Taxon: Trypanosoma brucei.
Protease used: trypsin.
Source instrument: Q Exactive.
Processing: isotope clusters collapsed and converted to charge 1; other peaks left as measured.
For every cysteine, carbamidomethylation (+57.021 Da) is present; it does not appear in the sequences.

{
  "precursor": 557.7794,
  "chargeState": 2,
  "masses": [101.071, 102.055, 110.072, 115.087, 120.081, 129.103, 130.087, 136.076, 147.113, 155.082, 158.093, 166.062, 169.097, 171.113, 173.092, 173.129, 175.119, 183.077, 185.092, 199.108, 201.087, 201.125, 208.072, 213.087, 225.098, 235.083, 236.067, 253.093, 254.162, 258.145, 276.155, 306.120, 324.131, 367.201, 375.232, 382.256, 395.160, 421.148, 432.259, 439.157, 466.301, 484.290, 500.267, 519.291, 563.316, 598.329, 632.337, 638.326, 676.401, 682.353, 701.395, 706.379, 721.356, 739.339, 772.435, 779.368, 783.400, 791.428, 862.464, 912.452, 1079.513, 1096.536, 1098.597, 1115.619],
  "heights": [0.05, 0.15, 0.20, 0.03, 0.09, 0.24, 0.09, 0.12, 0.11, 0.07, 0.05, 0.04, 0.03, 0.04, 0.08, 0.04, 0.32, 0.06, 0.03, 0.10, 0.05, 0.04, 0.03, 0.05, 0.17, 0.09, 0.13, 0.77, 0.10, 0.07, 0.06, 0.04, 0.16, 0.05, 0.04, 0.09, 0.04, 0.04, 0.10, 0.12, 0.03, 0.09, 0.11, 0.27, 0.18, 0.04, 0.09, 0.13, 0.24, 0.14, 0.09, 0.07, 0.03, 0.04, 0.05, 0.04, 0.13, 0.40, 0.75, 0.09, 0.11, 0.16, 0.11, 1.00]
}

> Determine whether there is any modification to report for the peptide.
Nope.

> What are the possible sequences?
DHADITSSIR
Estimated probability: 99%

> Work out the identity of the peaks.
110.072 → imm(H)
158.093 → y1-17
173.129 → internal SI-28
175.119 → y1
201.125 → internal SI
225.098 → a2
235.083 → b2-18
253.093 → b2
306.120 → b3-18
324.131 → b3
375.232 → y3
421.148 → b4-18
439.157 → b4
500.267 → y9^2
563.316 → y5
676.401 → y6
791.428 → y7
862.464 → y8

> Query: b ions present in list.
b2, b3 and b4.